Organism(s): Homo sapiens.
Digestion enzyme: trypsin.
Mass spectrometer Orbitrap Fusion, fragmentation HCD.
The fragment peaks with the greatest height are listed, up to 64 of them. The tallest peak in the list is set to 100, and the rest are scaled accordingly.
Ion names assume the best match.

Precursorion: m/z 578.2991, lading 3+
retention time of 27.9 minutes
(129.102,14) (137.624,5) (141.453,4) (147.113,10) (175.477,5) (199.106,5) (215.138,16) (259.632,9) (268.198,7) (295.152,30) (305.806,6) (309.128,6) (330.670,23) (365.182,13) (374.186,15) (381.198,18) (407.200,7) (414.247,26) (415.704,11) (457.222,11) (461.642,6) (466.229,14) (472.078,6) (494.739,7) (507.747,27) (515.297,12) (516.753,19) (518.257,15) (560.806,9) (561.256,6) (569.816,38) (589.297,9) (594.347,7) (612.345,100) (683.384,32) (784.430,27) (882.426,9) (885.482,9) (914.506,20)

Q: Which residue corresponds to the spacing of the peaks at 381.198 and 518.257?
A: The spacing of 137.059 matches histidine (H), whose residue mass is 137.059.

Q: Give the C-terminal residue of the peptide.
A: That is arginine (R).

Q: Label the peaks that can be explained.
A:
- 414.247: y4
- 515.297: y5
- 612.345: y6
- 683.384: y7
- 784.430: y8
- 885.482: y9
- 381.198: b3
- 518.257: b4
- 259.632: b4(2+)
- 589.297: b5
- 295.152: b5(2+)
- 330.670: b6(2+)
- 374.186: b7(2+)
- 365.182: b7-H2O(2+)
- 415.704: b8-H2O(2+)
- 466.229: b9-H2O(2+)
- 516.753: b10-H2O(2+)

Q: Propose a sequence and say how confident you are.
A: RSHHAASTTTAPTPAAR
Match probability: 0.99
Runners-up: n/a

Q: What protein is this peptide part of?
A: E3 ubiquitin-protein ligase HUWE1 (HUWE1, Q7Z6Z7), residues 1083 to 1099.